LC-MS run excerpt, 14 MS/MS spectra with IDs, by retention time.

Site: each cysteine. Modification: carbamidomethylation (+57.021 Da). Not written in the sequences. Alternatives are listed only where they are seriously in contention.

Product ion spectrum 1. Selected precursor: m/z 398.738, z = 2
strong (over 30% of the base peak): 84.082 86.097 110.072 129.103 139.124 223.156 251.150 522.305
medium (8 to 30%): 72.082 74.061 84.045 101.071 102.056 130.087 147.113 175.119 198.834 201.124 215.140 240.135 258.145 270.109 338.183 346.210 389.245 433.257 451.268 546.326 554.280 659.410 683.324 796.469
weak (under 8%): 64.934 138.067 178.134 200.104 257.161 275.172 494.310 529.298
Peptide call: HLSLAQK
Match confidence: confident, 99%
Alternatives: none close
Cleavages seen: 6 of 6
Precursor neutral mass: 795.461 Da
Annotation:
110.072 → immonium H
129.103 → y1-H2O+
86.097 → immonium L/I
84.082 → immonium K-NH3
251.150 → b2+
223.156 → a2+
522.305 → b5+
147.113 → y1+
130.087 → y1-NH3+
101.071 → immonium Q
796.469 → parent+
84.045 → immonium Q-NH3
451.268 → b4+
546.326 → y5+
258.145 → y2-NH3+
338.183 → b3+
659.410 → y6+
346.210 → y3+
433.257 → b4-H2O+
201.124 → int LS
494.310 → a5+
200.104 → int AQ
257.161 → y2-H2O+
529.298 → y5-NH3+
275.172 → y2+

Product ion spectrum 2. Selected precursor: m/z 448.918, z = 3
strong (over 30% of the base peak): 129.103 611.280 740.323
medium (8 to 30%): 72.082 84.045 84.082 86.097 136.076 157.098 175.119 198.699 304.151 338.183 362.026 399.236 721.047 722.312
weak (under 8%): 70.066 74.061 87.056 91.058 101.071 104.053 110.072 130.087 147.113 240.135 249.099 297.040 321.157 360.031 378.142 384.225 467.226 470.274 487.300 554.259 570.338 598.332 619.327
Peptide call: RLEAQKAMQAAK
Match confidence: probable, 90%
Alternatives: none close
Cleavages seen: 5 of 11
Precursor neutral mass: 1343.732 Da
Annotation:
129.103 → y1-H2O+
84.082 → immonium K-NH3
86.097 → immonium L/I
84.045 → immonium E-H2O
399.236 → b3+
147.113 → y1+
470.274 → b4+
130.087 → y1-NH3+
101.071 → immonium Q
104.053 → immonium M
570.338 → a5+
74.061 → y1++
598.332 → b5+
619.327 → y6+
Probably mixed in: GVEGSEYR (2+), giving b2+ 157.098, y1+ 175.119, y2+ 338.183, y3+ 467.226, y4+ 554.259, y5+ 611.280, y6+ 740.323

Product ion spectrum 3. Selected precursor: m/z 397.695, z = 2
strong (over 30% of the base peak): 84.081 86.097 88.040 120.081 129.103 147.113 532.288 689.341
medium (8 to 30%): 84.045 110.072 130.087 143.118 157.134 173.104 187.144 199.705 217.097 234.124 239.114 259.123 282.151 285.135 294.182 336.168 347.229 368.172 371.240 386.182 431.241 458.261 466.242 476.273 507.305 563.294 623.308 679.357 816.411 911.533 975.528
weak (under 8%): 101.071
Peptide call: SGSPSFGR
Match confidence: probable, 90%
Alternatives: none close
Cleavages seen: 2 of 7
Precursor neutral mass: 793.375 Da
Annotation:
689.341 → y7-H2O+
120.081 → immonium F
563.294 → y5+
466.242 → y4+
282.151 → y5++

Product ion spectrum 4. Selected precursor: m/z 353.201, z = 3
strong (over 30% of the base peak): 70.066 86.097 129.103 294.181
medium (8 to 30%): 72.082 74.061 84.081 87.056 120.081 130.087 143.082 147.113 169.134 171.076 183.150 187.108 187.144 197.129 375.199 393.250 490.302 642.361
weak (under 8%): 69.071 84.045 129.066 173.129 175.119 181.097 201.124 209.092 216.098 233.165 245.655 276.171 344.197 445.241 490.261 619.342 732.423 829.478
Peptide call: IDPLDTQKK
Match confidence: confident, 99%
Alternatives: none close
Cleavages seen: 4 of 8
Precursor neutral mass: 1056.581 Da
Annotation:
86.097 → immonium L/I
70.066 → immonium P
129.103 → y1-H2O+
147.113 → y1+
84.081 → immonium K-NH3
74.061 → y1++
130.087 → y1-NH3+
201.124 → a2+
619.342 → y5+
84.045 → immonium Q-NH3
732.423 → y6+
829.478 → y7+

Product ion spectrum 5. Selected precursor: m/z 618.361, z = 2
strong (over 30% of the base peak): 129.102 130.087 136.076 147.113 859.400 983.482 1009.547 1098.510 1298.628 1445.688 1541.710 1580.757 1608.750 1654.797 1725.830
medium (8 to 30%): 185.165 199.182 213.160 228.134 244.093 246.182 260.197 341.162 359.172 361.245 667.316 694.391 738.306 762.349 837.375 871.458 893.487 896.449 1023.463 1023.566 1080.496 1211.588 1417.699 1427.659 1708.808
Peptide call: ILTNSHLNPVK
Match confidence: probable, 90%
Alternatives: none close
Cleavages seen: 4 of 10
Precursor neutral mass: 1234.707 Da
Annotation:
129.102 → y1-H2O+
147.113 → y1+
130.087 → y1-NH3+
1009.547 → y9+
199.182 → a2+
246.182 → y2+
893.487 → b8+
Probably mixed in: KALNESLDSSDREYVK (3+), giving y5+ 694.391, b8+ 871.458, y7+ 896.449, y8+ 983.482, y9+ 1098.510, y10+ 1211.588, y11+ 1298.628, y12+ 1427.659, b13+ 1445.688, y13+ 1541.710, b14+ 1608.750, y14+ 1654.797, y15+ 1725.830

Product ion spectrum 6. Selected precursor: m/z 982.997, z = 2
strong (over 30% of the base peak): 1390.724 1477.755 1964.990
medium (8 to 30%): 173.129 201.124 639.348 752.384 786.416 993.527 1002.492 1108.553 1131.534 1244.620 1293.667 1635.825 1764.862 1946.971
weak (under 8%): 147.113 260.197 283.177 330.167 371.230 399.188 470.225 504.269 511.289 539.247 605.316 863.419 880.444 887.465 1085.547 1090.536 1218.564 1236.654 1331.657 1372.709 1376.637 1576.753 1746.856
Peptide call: TVESASPGKDIQFTDEIK
Match confidence: confident, 99%
Alternatives: none close
Cleavages seen: 15 of 17
Precursor neutral mass: 1963.979 Da
Annotation:
1390.724 → y12+
1964.990 → parent+
1477.755 → y13+
173.129 → a2+
201.124 → b2+
1108.553 → y9+
1635.825 → y15+
1764.862 → y16+
752.384 → y6+
993.527 → y8+
1293.667 → y11+
639.348 → int PGKDIQ
260.197 → y2+
605.316 → y5+
880.444 → y7+
147.113 → y1+
1372.709 → y12-H2O+
283.177 → int PGK
1746.856 → y16-H2O+
470.225 → b5-H2O+
330.167 → b3+
863.419 → y7-NH3+
1085.547 → b11+
511.289 → int PGKDI
1576.753 → b15+
371.230 → y3-H2O+
504.269 → y4+
1090.536 → y9-H2O+
399.188 → b4-H2O+
1236.654 → y10+

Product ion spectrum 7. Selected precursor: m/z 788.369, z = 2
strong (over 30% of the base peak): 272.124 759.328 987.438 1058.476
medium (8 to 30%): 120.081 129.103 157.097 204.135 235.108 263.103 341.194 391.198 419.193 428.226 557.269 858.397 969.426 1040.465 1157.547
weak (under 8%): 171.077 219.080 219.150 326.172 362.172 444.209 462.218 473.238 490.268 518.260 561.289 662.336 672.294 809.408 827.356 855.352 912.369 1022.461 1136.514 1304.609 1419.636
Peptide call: GVDFVAEVSDESHGK
Match confidence: confident, 99%
Alternatives: none close
Cleavages seen: 12 of 14
Precursor neutral mass: 1574.723 Da
Annotation:
1058.476 → y10+
272.124 → b3+
759.328 → y7+
987.438 → y9+
858.397 → y8+
1157.547 → y11+
419.193 → b4+
391.198 → a4+
129.103 → a2+
341.194 → y3+
263.103 → int DF
120.081 → immonium F
557.269 → y5+
157.097 → b2+
235.108 → int DF-CO
428.226 → y4+
1040.465 → y10-H2O+
204.135 → y2+
969.426 → y9-H2O+
362.172 → int VDF
672.294 → y6+
1419.636 → y13+
490.268 → a5+
1304.609 → y12+
518.260 → b5+
Probably mixed in: DMQDM[Oxidation]EFTVEEGK (2+), giving y4+ 462.218, y5+ 561.289, y6+ 662.336, y7+ 809.408

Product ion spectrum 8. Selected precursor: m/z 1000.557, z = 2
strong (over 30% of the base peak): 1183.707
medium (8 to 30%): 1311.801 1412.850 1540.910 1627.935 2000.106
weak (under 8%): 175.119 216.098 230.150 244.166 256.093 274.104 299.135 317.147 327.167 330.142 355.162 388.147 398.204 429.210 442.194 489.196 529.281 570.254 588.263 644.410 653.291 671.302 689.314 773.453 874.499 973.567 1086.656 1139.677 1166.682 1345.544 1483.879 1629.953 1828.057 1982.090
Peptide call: GDTVSGATKPIVTETGLVVR
Match confidence: confident, 99%
Alternatives: none close
Cleavages seen: 14 of 19
Precursor neutral mass: 1999.099 Da
Annotation:
1183.707 → y11+
2000.106 → parent+
1311.801 → y12+
1627.935 → y16+
1412.850 → y13+
1540.910 → y15+
874.499 → y8+
973.567 → y9+
644.410 → y6+
274.104 → b3+
1483.879 → y14+
216.098 → int SGA
1828.057 → y18+
230.150 → int TK
570.254 → b7-H2O+
1086.656 → y10+
256.093 → b3-H2O+
175.119 → y1+
317.147 → int SGAT
671.302 → b8-H2O+
355.162 → b4-H2O+
588.263 → b7+
689.314 → b8+
773.453 → y7+
1166.682 → y11-NH3+
442.194 → b5-H2O+

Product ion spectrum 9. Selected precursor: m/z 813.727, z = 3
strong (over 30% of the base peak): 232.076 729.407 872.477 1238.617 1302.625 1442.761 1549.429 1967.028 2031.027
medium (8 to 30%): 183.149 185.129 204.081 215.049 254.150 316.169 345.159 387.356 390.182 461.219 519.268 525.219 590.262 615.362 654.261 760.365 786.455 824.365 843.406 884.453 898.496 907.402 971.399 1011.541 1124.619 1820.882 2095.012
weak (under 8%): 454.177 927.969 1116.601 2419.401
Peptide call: ACIPLGPLHNPANIM[Oxidation]GIEACM[Oxidation]K
Match confidence: probable, 90%
Alternatives: none close
Cleavages seen: 7 of 21
Precursor neutral mass: 2438.159 Da
Annotation:
232.076 → b2+
2031.027 → y19-CH4SO+
1302.625 → y12-CH4SO+
2095.012 → y19+
615.362 → int PLGPLH
907.402 → y8-CH4SO+
824.365 → y7+
1820.882 → y17-CH4SO+
760.365 → y7-CH4SO+
204.081 → a2+
884.453 → b17-H2O++
590.262 → y5-CH4SO+
525.219 → y4+
654.261 → y5+
390.182 → y3-CH4SO+
345.159 → b3+
461.219 → y4-CH4SO+
971.399 → y8+
454.177 → y3+

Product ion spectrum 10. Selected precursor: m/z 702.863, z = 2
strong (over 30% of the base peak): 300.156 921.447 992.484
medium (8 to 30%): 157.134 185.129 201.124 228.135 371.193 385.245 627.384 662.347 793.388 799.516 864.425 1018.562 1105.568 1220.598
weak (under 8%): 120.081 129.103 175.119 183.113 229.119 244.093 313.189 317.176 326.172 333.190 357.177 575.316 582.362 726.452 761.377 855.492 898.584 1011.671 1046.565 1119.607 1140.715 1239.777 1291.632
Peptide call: IADIAGAMSLESAR
Match confidence: confident, 99%
Alternatives: none close
Cleavages seen: 11 of 13
Precursor neutral mass: 1403.711 Da
Annotation:
992.484 → y10+
921.447 → y9+
300.156 → b3+
793.388 → y7+
1220.598 → y12+
662.347 → y6+
864.425 → y8+
1105.568 → y11+
201.124 → int SL
185.129 → b2+
157.134 → a2+
371.193 → int ADIA
175.119 → y1+
1291.632 → y13+
333.190 → y3+
575.316 → y5+
229.119 → int DI
313.189 → int IAGA
357.177 → int DIAG
183.113 → int SL-H2O

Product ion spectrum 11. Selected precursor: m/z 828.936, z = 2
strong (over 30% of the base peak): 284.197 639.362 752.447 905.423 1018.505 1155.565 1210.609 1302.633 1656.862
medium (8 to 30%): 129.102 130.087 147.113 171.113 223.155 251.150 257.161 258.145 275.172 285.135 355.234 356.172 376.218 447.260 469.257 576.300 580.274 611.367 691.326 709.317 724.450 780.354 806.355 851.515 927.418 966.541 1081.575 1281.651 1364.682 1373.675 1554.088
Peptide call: GLLAFHIVDDEATQK
Match confidence: confident, 99%
Alternatives: none close
Cleavages seen: 13 of 14
Precursor neutral mass: 1655.857 Da
Annotation:
1155.565 → y10+
905.423 → y8+
1018.505 → y9+
639.362 → b6+
1656.862 → parent+
284.197 → b3+
752.447 → b7+
1302.633 → y11+
1210.609 → b11+
806.355 → y7+
1373.675 → y12+
1081.575 → b10+
611.367 → a6+
1281.651 → b12+
691.326 → y6+
129.102 → y1-H2O+
576.300 → y5+
376.218 → y3+
258.145 → y2-NH3+
851.515 → b8+
355.234 → b4+
285.135 → int FH
356.172 → int AFH
724.450 → a7+
171.113 → b2+
966.541 → b9+
147.113 → y1+
469.257 → int LAFH
447.260 → y4+
257.161 → y2-H2O+
251.150 → int HI
275.172 → y2+
130.087 → y1-NH3+
1364.682 → b13-H2O+
223.155 → int HI-CO

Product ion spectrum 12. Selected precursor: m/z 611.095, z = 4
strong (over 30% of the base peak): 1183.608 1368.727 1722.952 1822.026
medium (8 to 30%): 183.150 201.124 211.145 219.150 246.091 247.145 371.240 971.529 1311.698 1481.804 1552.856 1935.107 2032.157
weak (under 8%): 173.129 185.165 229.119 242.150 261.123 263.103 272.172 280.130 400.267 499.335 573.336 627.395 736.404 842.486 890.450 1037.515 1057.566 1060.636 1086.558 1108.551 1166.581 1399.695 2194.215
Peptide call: FVYPLVGLAIGKPDENTQVKPR
Match confidence: confident, 99%
Alternatives: none close
Cleavages seen: 17 of 21
Precursor neutral mass: 2440.351 Da
Annotation:
1183.608 → y10+
1368.727 → y12+
1722.952 → y16+
1822.026 → y17+
219.150 → a2+
1552.856 → y14+
1481.804 → y13+
2032.157 → y19+
211.145 → int PL
183.150 → int PL-CO
1935.107 → y18+
247.145 → b2+
971.529 → y8+
1311.698 → y11+
242.150 → int GLA
1166.581 → y10-NH3+
272.172 → y2+
842.486 → y7+
499.335 → y4+
1086.558 → y9+
627.395 → y5+
400.267 → y3+
261.123 → int YP

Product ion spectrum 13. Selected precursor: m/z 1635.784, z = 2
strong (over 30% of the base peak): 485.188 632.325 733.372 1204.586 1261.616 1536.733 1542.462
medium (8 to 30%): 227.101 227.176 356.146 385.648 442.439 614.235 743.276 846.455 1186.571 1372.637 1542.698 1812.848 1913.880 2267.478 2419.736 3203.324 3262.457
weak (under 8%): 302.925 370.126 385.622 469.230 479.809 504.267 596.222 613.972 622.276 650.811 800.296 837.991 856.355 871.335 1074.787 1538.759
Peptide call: LLLPEEEEEGAFTFEFQGPCTITGADLEK
Match confidence: probable, 90%
Alternatives: none close
Cleavages seen: 10 of 28
Precursor neutral mass: 3269.553 Da
Annotation:
1261.616 → y12+
733.372 → y7+
1536.733 → y14+
1204.586 → y11+
632.325 → y6+
485.188 → int PEEE
356.146 → int PEE
1913.880 → y17+
227.101 → int PE
846.455 → y8+
227.176 → b2+
743.276 → int PEEEEE
1372.637 → y13-NH3+
1812.848 → y16+
1186.571 → y11-H2O+
504.267 → y4+
469.230 → int LPEE

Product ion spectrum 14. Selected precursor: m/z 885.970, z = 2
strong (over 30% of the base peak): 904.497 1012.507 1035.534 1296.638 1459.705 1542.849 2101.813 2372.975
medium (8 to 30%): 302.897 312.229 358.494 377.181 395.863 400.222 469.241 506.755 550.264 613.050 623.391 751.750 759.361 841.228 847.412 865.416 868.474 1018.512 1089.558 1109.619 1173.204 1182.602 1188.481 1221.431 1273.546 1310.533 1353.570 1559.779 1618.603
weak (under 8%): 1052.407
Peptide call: VIVYNFMPVFDWLK
Match confidence: probable, 90%
Alternatives: none close
Cleavages seen: 5 of 13
Precursor neutral mass: 1769.925 Da
Annotation:
904.497 → y7+
1459.705 → y11+
1035.534 → y8+
1296.638 → y10+
1182.602 → y9+
312.229 → b3+
1018.512 → y8-NH3+
377.181 → int VYN

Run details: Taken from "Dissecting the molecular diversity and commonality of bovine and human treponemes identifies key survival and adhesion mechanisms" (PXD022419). Experimental condition: organism: Treponema phagedenis; material: cell pellet. Digestion enzyme: trypsin. The mass spectrometer was Q Exactive.